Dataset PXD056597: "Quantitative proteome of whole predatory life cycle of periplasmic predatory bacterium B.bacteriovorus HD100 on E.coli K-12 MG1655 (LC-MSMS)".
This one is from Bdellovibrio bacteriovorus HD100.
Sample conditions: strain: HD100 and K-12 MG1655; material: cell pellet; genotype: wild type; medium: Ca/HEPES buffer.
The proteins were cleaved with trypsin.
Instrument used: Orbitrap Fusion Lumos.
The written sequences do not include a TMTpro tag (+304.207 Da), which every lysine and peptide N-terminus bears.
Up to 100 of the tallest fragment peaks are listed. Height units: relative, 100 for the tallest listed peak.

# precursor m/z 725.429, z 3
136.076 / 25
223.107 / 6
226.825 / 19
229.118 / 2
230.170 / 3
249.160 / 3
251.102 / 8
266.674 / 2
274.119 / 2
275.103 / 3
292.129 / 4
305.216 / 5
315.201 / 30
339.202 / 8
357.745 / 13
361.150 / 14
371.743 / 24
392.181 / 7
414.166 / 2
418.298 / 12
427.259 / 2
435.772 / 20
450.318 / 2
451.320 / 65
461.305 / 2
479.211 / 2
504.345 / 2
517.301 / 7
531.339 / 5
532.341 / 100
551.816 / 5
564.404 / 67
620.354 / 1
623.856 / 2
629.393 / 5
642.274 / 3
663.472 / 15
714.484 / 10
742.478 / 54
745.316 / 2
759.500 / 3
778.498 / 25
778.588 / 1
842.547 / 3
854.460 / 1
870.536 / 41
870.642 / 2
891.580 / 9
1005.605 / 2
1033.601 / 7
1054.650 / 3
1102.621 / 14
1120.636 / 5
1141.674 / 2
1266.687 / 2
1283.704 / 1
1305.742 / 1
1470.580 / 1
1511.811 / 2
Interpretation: LNPLQYSYLDVLK, very high
Modifications: only the fixed ones
Chemical formula: C90[13C]14H166N18[15N]4O27
Calculated monoisotopic mass: 2173.2644 Da
Share of listed intensity explained: 74%
Bonds covered: 12 of 12
Protein: Putative cAMP-dependent protein kinase (Bd1502, Q6MMX0)
Protein positions: 78-90
Organism: Bdellovibrio bacteriovorus
Residues the ladder does not order: none
What each peak is: 136.076 immonium Y, 223.107 int YS-CO, 229.118 int LD, 251.102 int YS, 292.129 int QY, 305.216 cleaved tag, 339.202 int PLQ, 392.181 int YLD, 414.166 int YSY, 418.298 b1, 451.320 y1, 479.211 int SYLD, 504.345 a2, 532.341 b2, 564.404 y2, 629.393 b3, 663.472 y3, 714.484 a4, 742.478 b4, 778.498 y4, 842.547 a5, 870.536 b5, 891.580 y5, 1005.605 a6, 1033.601 b6, 1054.650 y6, 1102.621 b7-H2O, 1120.636 b7, 1141.674 y7, 1283.704 b8, 1511.811 b10